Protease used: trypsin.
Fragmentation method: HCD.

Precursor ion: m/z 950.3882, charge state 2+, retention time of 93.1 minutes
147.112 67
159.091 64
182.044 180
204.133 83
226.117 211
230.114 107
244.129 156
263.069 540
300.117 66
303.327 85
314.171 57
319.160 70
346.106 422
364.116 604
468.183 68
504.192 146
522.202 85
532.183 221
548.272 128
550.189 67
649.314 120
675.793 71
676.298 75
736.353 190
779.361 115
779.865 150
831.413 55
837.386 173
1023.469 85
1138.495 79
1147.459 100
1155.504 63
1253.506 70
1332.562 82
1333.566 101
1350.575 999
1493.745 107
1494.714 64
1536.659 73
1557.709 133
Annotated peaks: y1 +K = 147.112, y2 +G = 204.133, y3 +D = 319.160, y5 +TQ = 548.272, y6 +T = 649.314, y7 +S = 736.353, y8 +T = 837.386, y9 +W = 1023.469, y10 +D = 1138.495, y11 +D = 1253.506, y12 +P = 1350.575, y12++ = 675.793, y13 +W = 1536.659, b2 +DM(ox) = 263.069, b3 +T = 364.116, b4 +W = 550.189, y12-H2O = 1332.562, y12-NH3 = 1333.566, b3-CH4SO = 300.117, b3-H2O = 346.106, b4-H2O = 532.183, a4 = 522.202, internal-TQ = 230.114, immonium W = 159.091, y12++ isotope = 676.298
Top hit: DM(ox)TWPDDWTSTTQDGK
Est. probability: 0.99
Modified residues: oxidation on M2; Formula: C80H114N20O32S; Calculated mass: 1898.7629 Da; Precursor mass error: -0.5 ppm; Order taken from the database: D1-M2, T12-Q13